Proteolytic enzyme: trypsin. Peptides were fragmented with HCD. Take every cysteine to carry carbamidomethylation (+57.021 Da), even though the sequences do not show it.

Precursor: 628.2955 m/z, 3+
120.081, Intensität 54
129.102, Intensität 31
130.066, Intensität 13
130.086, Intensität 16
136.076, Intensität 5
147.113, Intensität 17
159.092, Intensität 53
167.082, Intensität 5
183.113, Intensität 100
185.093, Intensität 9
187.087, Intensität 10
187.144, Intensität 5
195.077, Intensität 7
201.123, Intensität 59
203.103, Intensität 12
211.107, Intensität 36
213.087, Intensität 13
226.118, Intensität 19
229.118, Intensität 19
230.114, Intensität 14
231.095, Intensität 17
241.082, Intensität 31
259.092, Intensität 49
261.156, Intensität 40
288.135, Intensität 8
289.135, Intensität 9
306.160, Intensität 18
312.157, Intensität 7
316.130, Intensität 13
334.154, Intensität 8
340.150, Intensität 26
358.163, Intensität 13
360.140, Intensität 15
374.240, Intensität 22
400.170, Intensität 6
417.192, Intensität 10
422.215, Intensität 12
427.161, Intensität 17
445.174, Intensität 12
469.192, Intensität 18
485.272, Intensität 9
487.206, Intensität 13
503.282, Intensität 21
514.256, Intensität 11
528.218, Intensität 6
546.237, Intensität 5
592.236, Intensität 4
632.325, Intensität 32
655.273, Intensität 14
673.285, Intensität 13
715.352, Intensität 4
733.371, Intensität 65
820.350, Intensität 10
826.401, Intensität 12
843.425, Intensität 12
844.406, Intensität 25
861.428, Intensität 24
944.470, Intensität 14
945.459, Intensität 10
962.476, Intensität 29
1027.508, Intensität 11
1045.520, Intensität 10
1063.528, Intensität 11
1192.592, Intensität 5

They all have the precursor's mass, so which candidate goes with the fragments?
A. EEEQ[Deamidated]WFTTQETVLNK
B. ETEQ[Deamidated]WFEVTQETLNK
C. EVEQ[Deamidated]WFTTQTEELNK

Final answer: C, EVEQ[Deamidated]WFTTQTEELNK.

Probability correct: 0.99
Ions assigned:
147.113  y1
261.156  y2
374.240  y3
503.282  y4
632.325  y5
733.371  y6
861.428  y7
962.476  y8
1063.528  y9
229.118  b2
358.163  b3
487.206  b4
673.285  b5
820.350  b6
129.102  y1-H2O
130.086  y1-NH3
485.272  y4-H2O
843.425  y7-H2O
844.406  y7-NH3
422.215  y7-H2O^2
944.470  y8-H2O
945.459  y8-NH3
1045.520  y9-H2O
1192.592  y10-H2O
211.107  b2-H2O
340.150  b3-H2O
469.192  b4-H2O
655.273  b5-H2O
201.123  a2
185.093  internal TT-H2O
203.103  internal TT
230.114  internal TQ
241.082  internal EQ[Deamidated]-H2O
259.092  internal EQ[Deamidated]
288.135  internal Q[Deamidated]W-CO
306.160  internal WF-CO
316.130  internal Q[Deamidated]W
334.154  internal WF
360.140  internal TEE
427.161  internal EQ[Deamidated]W-H2O
445.174  internal EQ[Deamidated]W
592.236  internal EQ[Deamidated]WF
120.081  Imm-F
159.092  Imm-W